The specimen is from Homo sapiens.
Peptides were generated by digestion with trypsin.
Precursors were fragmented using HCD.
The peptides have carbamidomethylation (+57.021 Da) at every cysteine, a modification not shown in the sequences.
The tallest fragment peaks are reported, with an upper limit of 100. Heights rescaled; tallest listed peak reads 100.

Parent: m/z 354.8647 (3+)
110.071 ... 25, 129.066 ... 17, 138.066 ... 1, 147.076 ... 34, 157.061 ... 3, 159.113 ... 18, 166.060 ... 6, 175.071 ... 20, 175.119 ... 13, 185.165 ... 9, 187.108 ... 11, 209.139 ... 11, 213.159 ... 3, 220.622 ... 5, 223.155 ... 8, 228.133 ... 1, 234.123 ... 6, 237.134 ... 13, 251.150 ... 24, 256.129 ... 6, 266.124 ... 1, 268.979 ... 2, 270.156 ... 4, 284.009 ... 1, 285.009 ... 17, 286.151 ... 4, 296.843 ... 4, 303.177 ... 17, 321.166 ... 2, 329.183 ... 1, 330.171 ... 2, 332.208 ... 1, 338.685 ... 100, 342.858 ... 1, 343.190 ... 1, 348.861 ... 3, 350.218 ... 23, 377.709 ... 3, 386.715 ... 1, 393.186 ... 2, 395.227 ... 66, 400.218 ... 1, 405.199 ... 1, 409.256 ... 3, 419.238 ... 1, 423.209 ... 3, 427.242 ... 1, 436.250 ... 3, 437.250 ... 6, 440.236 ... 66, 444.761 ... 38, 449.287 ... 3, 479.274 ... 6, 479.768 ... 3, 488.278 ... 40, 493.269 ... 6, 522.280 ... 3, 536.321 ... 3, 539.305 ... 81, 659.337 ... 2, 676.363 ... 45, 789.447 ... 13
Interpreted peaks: 175.119 (y1) | 303.177 (y2) | 440.236 (y3) | 220.622 (y3++) | 539.305 (y4) | 270.156 (y4++) | 676.363 (y5) | 338.685 (y5++) | 789.447 (y6) | 395.227 (y6++) | 444.761 (y7++) | 296.843 (y7+++) | 488.278 (y8++) | 175.071 (b2) | 286.151 (y2-NH3) | 423.209 (y3-NH3) | 522.280 (y4-NH3) | 659.337 (y5-NH3) | 330.171 (y5-NH3++) | 386.715 (y6-NH3++) | 436.250 (y7-NH3++) | 479.274 (y8-H2O++) | 479.768 (y8-NH3++) | 157.061 (b2-H2O) | 256.129 (b3-H2O) | 147.076 (a2) | 348.861 (p-H2O+++) | 159.113 (int. SV-CO) | 185.165 (int. VL-CO) | 187.108 (int. SV) | 209.139 (int. HV-CO) | 213.159 (int. VL) | 223.155 (int. LH-CO) | 237.134 (int. HV) | 251.150 (int. LH) | 266.124 (int. HQ) | 350.218 (int. VLH) | 437.250 (int. SVLH) | 449.287 (int. VLHV) | 110.071 (immonium H)
Best candidate: SSVLHVHQR
Estimated confidence: firm
Modified residues: none; Formula: C45H75N17O13; Share of listed intensity explained: 90%; From protein: Zinc finger protein 214 (ZNF214, Q9UL59); Position in protein: 370-378